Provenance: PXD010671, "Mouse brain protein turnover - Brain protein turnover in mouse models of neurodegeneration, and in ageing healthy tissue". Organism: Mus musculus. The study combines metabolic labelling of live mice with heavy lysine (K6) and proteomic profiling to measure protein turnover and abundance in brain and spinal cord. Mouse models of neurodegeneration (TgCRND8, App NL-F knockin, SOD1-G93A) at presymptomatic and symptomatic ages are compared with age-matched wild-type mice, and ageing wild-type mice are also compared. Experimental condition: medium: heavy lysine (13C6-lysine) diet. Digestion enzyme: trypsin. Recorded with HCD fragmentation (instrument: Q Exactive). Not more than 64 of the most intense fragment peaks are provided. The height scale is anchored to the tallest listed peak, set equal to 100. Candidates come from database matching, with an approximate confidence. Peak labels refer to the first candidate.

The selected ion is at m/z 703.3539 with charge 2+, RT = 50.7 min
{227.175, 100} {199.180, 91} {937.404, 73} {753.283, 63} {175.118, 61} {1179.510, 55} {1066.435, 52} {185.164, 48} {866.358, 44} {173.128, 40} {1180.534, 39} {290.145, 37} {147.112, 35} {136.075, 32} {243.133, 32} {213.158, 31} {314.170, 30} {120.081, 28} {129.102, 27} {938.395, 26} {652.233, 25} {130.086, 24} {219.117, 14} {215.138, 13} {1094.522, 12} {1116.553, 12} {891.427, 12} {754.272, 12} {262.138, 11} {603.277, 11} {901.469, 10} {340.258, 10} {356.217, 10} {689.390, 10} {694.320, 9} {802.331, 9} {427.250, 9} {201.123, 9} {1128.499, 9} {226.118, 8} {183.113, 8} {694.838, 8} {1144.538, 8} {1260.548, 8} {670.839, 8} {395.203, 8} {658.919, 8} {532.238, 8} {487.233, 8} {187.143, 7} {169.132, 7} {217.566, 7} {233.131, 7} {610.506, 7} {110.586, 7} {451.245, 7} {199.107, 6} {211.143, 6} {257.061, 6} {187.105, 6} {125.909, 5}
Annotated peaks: [(227.175, "b2"), (199.180, "a2"), (937.404, "y8"), (753.283, "y6"), (175.118, "y1"), (1179.510, "y10"), (1066.435, "y9"), (866.358, "y7"), (290.145, "y2"), (243.133, "internal-LE"), (314.170, "internal-LEA"), (652.233, "y5"), (215.138, "internal-LT"), (1116.553, "b10"), (340.258, "b3"), (356.217, "internal-LLE"), (427.250, "internal-LLEA"), (694.838, "precursor-NH3²⁺"), (187.143, "internal-LT-CO")]
Best match: ILLEALTC[Carbamidomethyl]SDDR (confidence 99%)
Chemical formula: C58H100N16O22S; Monoisotopic mass: 1404.6919 Da; Precursor mass error: +1.0 ppm; Share of listed intensity explained: 55%; Bonds covered: 8 of 11; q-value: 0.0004; Source protein: Thyrotropin-releasing hormone-degrading ectoenzyme (Trhde, Q8K093); Location: 929-940